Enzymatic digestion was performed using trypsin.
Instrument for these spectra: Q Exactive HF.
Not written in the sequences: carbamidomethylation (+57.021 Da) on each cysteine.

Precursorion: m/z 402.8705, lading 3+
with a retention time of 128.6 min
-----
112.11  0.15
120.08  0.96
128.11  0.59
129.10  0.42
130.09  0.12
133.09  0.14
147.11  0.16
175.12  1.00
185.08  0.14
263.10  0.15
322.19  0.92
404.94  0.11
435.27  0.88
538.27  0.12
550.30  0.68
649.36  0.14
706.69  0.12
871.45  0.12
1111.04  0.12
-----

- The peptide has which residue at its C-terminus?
  R, arginine.

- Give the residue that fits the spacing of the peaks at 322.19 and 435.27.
  A difference of 113.08 is observed; it matches leucine or isoleucine (L/I), residue mass 113.08.

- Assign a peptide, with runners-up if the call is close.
  KFDFSM(ox)IFR
P(correct): 0.99

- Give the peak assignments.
  120.08: Imm-F
175.12: y1
263.10: internal FD
322.19: y2
435.27: y3
538.27: b4

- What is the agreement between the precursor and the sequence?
  Calculated m/z 402.8707 implies an error of -0.5 ppm.

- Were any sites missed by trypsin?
  Uncut after K1; total 1.

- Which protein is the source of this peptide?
  glutamate synthase (NADPH) (NAMH_1569, B9L6G9, Nautilia profundicola), residues 1173 to 1181.

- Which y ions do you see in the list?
  y1, y2 and y3.